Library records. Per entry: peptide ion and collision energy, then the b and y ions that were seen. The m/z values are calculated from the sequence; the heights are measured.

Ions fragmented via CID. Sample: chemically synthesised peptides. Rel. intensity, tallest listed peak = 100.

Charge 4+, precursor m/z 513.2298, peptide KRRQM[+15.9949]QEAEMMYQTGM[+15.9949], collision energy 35
166.053 8 y(1)+
221.156 1 b(3)++
223.075 3 y(2)+
282.157 1 b(6)+++
285.185 1 b(4)++
285.203 1 b(2)+
324.122 6 y(3)+
325.171 3 b(7)+++
348.850 2 b(8)+++
391.865 14 b(9)+++
435.545 29 b(10)+++
441.304 2 b(3)+
452.181 15 y(4)+
479.225 100 b(11)+++
487.253 7 b(7)++
522.772 3 b(8)++
533.579 14 b(12)+++
576.266 19 b(13)+++
587.293 42 b(9)++
609.948 12 b(14)+++
615.244 46 y(5)+
628.955 32 b(15)+++
641.272 3 y(15)+++
652.814 74 b(10)++
716.398 1 b(5)+
718.334 50 b(11)++
746.285 10 y(6)+
799.865 1 b(12)++
844.457 1 b(6)+
863.895 1 b(13)++
877.325 2 y(7)+
914.419 1 b(14)++
942.929 1 b(15)++
961.405 1 y(15)++
973.500 1 b(7)+
1077.405 1 y(9)+

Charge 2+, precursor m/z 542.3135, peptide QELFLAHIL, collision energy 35
227.145 4 y(4)++
245.186 26 y(2)+
258.108 4 b(2)+
357.221 4 y(6)++
371.193 5 b(3)+
382.245 11 y(3)+
413.763 6 y(7)++
420.224 21 b(7)++
453.282 32 y(4)+
476.766 100 b(8)++
478.284 4 y(8)++
518.261 3 b(4)+
566.366 48 y(5)+
631.345 2 b(5)+
702.382 2 b(6)+
713.434 13 y(6)+
826.519 7 y(7)+
839.441 24 b(7)+
952.525 8 b(8)+
955.561 1 y(8)+

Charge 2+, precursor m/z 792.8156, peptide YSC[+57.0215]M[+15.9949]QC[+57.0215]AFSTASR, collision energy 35
251.103 1 b(2)+
262.151 6 y(2)+
333.188 9 y(3)+
370.190 1 y(7)++
411.133 2 b(3)+
434.236 16 y(4)+
450.206 1 y(8)++
514.235 2 y(9)++
521.268 50 y(5)+
558.169 5 b(4)+
587.753 3 y(10)++
667.768 100 y(11)++
668.336 100 y(6)+
686.227 9 b(5)+
711.284 14 y(12)++
739.373 26 y(7)+
846.258 7 b(6)+
899.404 33 y(8)+
917.295 7 b(7)+
1027.463 19 y(9)+
1064.363 18 b(8)+
1151.396 6 b(9)+
1174.498 13 y(10)+
1252.443 3 b(10)+
1323.480 3 b(11)+
1334.529 1 y(11)+
1410.512 2 b(12)+
1421.561 1 y(12)+

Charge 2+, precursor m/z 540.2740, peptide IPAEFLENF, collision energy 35
166.086 31 y(1)+
211.144 2 b(2)+
280.129 45 y(2)+
282.181 3 b(3)+
409.172 19 y(3)+
411.224 12 b(4)+
522.256 68 y(4)+
558.292 27 b(5)+
669.324 6 y(5)+
671.376 61 b(6)+
798.367 3 y(6)+
800.419 100 b(7)+
869.404 1 y(7)+
914.462 84 b(8)+
966.457 1 y(8)+

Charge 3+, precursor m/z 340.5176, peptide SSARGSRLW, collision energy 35
175.071 14 b(2)+
201.608 1 b(4)++
205.097 2 y(1)+
230.119 1 b(5)++
246.108 1 b(3)+
281.161 1 y(4)++
309.672 1 y(5)++
318.181 1 y(2)+
351.686 1 b(7)++
387.722 3 y(6)++
402.210 1 b(4)+
408.228 6 b(8)++
423.241 100 y(7)++
459.231 1 b(5)+
466.757 60 y(8)++
474.282 1 y(3)+
546.263 1 b(6)+
561.314 1 y(4)+
618.336 1 y(5)+

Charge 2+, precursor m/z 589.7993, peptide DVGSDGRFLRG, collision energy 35
215.103 2 b(2)+
232.140 1 y(2)+
272.124 1 b(3)+
324.701 2 y(5)++
345.224 2 y(3)+
353.211 40 y(6)++
359.156 1 b(4)+
410.725 1 y(7)++
454.241 1 y(8)++
474.183 3 b(5)+
474.233 3 b(9)++
482.752 4 y(9)++
492.293 5 y(4)+
532.286 100 y(10)++
552.283 6 b(10)++
648.394 1 y(5)+
687.306 1 b(7)+
705.415 1 y(6)+
820.442 1 y(7)+
834.374 1 b(8)+
907.474 1 y(8)+
947.458 8 b(9)+
964.496 1 y(9)+
1103.559 1 b(10)+

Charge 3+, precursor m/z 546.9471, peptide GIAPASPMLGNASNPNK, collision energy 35
171.113 15 b(2)+
236.629 1 y(4)++
242.150 33 b(3)+
261.156 1 y(2)+
280.145 1 y(5)++
315.664 3 y(6)++
339.203 1 b(4)+
358.208 17 y(3)+
372.685 10 y(7)++
401.196 11 y(8)++
457.738 8 y(9)++
472.251 17 y(4)+
497.272 4 b(6)+
523.258 21 y(10)++
559.283 56 y(5)+
571.785 1 y(11)++
594.325 2 b(7)+
615.301 2 y(12)++
630.321 16 y(6)+
650.819 5 y(13)++
699.346 99 y(14)++
734.864 100 y(15)++
744.363 13 y(7)+
791.406 1 y(16)++
801.385 14 y(8)+
838.449 3 b(9)+
895.471 3 b(10)+
914.469 2 y(9)+
1009.514 1 b(11)+
1045.510 1 y(10)+
1080.551 1 b(12)+
1142.562 1 y(11)+
1167.583 1 b(13)+
1281.626 1 b(14)+

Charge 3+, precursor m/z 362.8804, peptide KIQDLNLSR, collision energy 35
121.597 1 b(2)++
175.119 7 y(1)+
188.121 12 y(3)++
242.186 7 b(2)+
243.140 6 b(4)++
245.143 33 y(4)++
262.151 63 y(2)+
299.682 98 b(5)++
301.685 12 y(5)++
356.703 9 b(6)++
370.245 27 b(3)+
375.235 73 y(3)+
413.245 34 b(7)++
423.227 5 y(7)++
456.761 3 b(8)++
479.769 2 y(8)++
485.272 88 b(4)+
489.278 100 y(4)+
598.356 24 b(5)+
602.362 1 y(5)+
712.399 19 b(6)+
717.389 1 y(6)+
825.483 1 b(7)+

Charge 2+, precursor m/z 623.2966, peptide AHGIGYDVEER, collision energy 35
175.119 1 y(1)+
209.103 27 b(2)+
266.125 17 b(3)+
300.150 1 b(6)++
304.162 5 y(2)+
324.153 1 y(5)++
357.664 1 b(7)++
379.209 12 b(4)+
407.198 1 b(8)++
433.204 3 y(3)+
434.196 1 y(7)++
436.230 5 b(5)+
519.249 1 y(9)++
532.273 13 y(4)+
536.241 1 b(10)++
587.778 23 y(10)++
599.294 7 b(6)+
647.299 8 y(5)+
714.321 7 b(7)+
810.363 12 y(6)+
813.389 3 b(8)+
867.384 57 y(7)+
942.432 5 b(9)+
980.468 14 y(8)+
1037.490 100 y(9)+
1071.474 5 b(10)+

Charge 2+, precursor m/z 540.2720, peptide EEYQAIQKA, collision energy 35
218.150 66 y(2)+
259.092 13 b(2)+
265.668 1 y(5)++
346.208 100 y(3)+
411.229 36 y(7)++
422.156 6 b(3)+
459.293 64 y(4)+
475.751 2 y(8)++
495.748 40 b(8)++
530.330 92 y(5)+
550.214 3 b(4)+
621.251 12 b(5)+
658.388 32 y(6)+
734.336 37 b(6)+
821.452 36 y(7)+
862.394 43 b(7)+
950.494 1 y(8)+
990.489 1 b(8)+

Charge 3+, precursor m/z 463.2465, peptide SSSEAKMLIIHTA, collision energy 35
175.071 7 b(2)+
191.103 1 y(2)+
221.126 1 y(4)++
262.103 1 b(3)+
277.668 7 y(5)++
328.162 3 y(3)+
334.211 3 y(6)++
361.163 2 b(7)++
391.146 2 b(4)+
399.731 55 y(7)++
417.705 17 b(8)++
441.246 25 y(4)+
474.247 5 b(9)++
499.297 11 y(9)++
530.789 1 b(10)++
554.330 27 y(5)+
563.818 5 y(10)++
590.278 4 b(6)+
599.318 4 b(11)++
607.334 100 y(11)++
649.842 1 b(12)++
650.850 4 y(12)++
667.414 5 y(6)+
721.319 8 b(7)+
798.454 2 y(7)+
834.403 7 b(8)+
926.549 1 y(8)+
947.487 1 b(9)+